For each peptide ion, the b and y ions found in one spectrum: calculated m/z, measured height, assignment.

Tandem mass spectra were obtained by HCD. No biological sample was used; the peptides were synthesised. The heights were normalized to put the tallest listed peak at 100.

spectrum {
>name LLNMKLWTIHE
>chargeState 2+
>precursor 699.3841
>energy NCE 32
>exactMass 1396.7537
- 148.060; 2% y1+
- 227.175; 26% b2+
- 285.119; 100% y2+
- 341.218; 44% b3+
- 398.203; 13% y3+
- 463.758; 6% y7++
- 472.259; 6% b4+
- 499.251; 18% y4+
- 500.786; 1% b8++
- 529.279; 5% y8++
- 586.300; 21% y9++
- 600.354; 7% b5+
- 625.858; 7% b10++
- 642.842; 15% y10++
- 685.330; 27% y5+
- 713.438; 14% b6+
- 798.414; 29% y6+
- 899.517; 6% b7+
- 926.509; 22% y7+
- 1000.565; 11% b8+
- 1057.550; 13% y8+
- 1113.649; 14% b9+
- 1171.593; 21% y9+
- 1284.677; 2% y10+
}

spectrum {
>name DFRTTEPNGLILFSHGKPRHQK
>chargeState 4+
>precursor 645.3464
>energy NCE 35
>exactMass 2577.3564
- 147.113; 10% y1+
- 263.103; 3% b2+
- 275.171; 4% y2+
- 375.674; 5% b6++
- 412.230; 7% y3+
- 419.204; 5% b3+
- 424.201; 4% b7++
- 425.754; 3% y7++
- 445.586; 4% y11+++
- 494.283; 34% y8++
- 509.733; 18% b9++
- 520.251; 6% b4+
- 537.799; 36% y9++
- 566.275; 3% b10++
- 610.348; 7% y16+++
- 611.334; 67% y10++
- 621.299; 17% b5+
- 665.384; 56% y5+
- 667.876; 98% y11++
- 724.418; 87% y12++
- 750.342; 100% b6+
- 780.960; 9% y13++
- 793.479; 11% y6+
- 809.470; 29% y14++
- 850.501; 50% y7+
- 866.492; 15% y15++
- 915.018; 10% y16++
- 961.437; 4% b8+
- 987.560; 16% y8+
- 1018.459; 39% b9+
- 1074.592; 14% y9+
- 1131.543; 14% b10+
- 1221.660; 8% y10+
- 1334.744; 4% y11+
}

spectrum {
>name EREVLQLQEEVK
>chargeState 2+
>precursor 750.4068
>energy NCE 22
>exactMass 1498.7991
- 147.113; 37% y1+
- 246.181; 83% y2+
- 286.151; 6% b2+
- 375.224; 18% y3+
- 415.194; 5% b3+
- 434.748; 4% b7++
- 498.777; 5% b8++
- 504.266; 13% y4+
- 514.262; 4% b4+
- 563.299; 15% b9++
- 627.346; 10% b5+
- 627.820; 53% b10++
- 632.325; 11% y5+
- 677.354; 22% b11++
- 685.886; 100% y11++
- 745.409; 15% y6+
- 755.405; 21% b6+
- 868.489; 16% b7+
- 873.468; 6% y7+
- 986.552; 5% y8+
- 996.547; 18% b8+
- 1125.590; 16% b9+
- 1214.663; 8% y10+
- 1254.632; 66% b10+
- 1353.701; 37% b11+
}

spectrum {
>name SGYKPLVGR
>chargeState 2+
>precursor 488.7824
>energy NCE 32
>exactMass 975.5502
- 145.061; 1% b2+
- 175.119; 5% y1+
- 232.140; 2% y2+
- 271.176; 3% y5++
- 308.124; 2% b3+
- 331.209; 2% y3+
- 335.224; 6% y6++
- 416.756; 1% y7++
- 436.219; 1% b4+
- 444.293; 3% y4+
- 445.266; 2% y8++
- 533.272; 1% b5+
- 541.346; 100% y5+
- 646.356; 1% b6+
- 669.441; 9% y6+
- 745.424; 1% b7+
- 832.504; 2% y7+
- 889.525; 1% y8+
}

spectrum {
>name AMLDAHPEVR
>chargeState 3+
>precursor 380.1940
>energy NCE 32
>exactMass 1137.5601
- 175.119; 13% y1+
- 203.085; 6% b2+
- 250.645; 5% y4++
- 274.187; 34% y2+
- 316.169; 1% b3+
- 319.174; 16% y5++
- 354.693; 6% y6++
- 403.230; 4% y3+
- 412.206; 10% y7++
- 431.196; 1% b4+
- 468.749; 10% y8++
- 500.283; 100% y4+
- 534.269; 1% y9++
- 637.342; 10% y5+
- 708.379; 10% y6+
- 823.406; 10% y7+
- 936.490; 1% y8+
}

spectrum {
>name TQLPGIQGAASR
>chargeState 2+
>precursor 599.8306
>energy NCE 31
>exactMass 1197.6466
- 175.119; 1% y1+
- 230.114; 72% b2+
- 262.151; 1% y2+
- 295.156; 1% y6++
- 333.188; 1% y3+
- 343.198; 13% b3+
- 351.698; 1% y7++
- 404.225; 1% y4+
- 428.735; 37% y9++
- 461.247; 6% y5+
- 485.277; 13% y10++
- 497.272; 1% b5+
- 589.305; 8% y6+
- 610.356; 1% b6+
- 702.389; 2% y7+
- 738.414; 1% b7+
- 759.411; 7% y8+
- 856.464; 100% y9+
- 969.548; 17% y10+
- 1097.606; 1% y11+
}